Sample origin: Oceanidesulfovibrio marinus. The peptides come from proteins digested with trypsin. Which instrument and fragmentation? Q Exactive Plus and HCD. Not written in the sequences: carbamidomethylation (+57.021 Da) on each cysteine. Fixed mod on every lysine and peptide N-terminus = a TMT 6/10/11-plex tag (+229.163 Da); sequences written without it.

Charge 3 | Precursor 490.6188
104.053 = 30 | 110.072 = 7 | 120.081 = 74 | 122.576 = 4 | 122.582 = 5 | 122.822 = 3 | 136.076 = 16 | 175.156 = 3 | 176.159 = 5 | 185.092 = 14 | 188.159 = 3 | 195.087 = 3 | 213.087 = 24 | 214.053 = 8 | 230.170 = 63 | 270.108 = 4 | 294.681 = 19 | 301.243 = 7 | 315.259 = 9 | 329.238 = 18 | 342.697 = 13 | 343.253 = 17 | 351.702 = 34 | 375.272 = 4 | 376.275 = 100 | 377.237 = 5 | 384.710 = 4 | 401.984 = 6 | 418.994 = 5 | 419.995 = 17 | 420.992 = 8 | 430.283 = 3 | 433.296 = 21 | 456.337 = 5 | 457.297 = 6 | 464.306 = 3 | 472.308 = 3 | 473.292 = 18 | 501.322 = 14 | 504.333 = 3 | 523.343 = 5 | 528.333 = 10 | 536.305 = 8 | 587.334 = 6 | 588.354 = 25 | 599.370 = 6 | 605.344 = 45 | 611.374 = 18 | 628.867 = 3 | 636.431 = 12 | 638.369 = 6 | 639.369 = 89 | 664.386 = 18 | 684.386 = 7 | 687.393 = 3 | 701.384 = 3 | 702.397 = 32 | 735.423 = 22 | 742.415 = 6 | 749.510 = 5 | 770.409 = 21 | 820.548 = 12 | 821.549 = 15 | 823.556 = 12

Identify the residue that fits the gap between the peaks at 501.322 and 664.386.
A gap of 163.064 fits tyrosine (Y), residue mass 163.063.

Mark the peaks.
{"376.275": "y1", "120.081": "immonium F", "230.170": "intact tag", "588.354": "y3", "735.423": "b5", "294.681": "y3^2", "664.386": "b4", "473.292": "y2-H2O", "136.076": "immonium Y", "501.322": "b3", "430.283": "b2"}

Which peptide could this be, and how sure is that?
- SLAYAFPDK - fairly high

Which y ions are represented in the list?
y1 and y3.

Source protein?
DNA-binding protein (DQK91_02455, A0A6P1ZLI1), residues 47 to 55.

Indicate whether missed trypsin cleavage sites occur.
None present.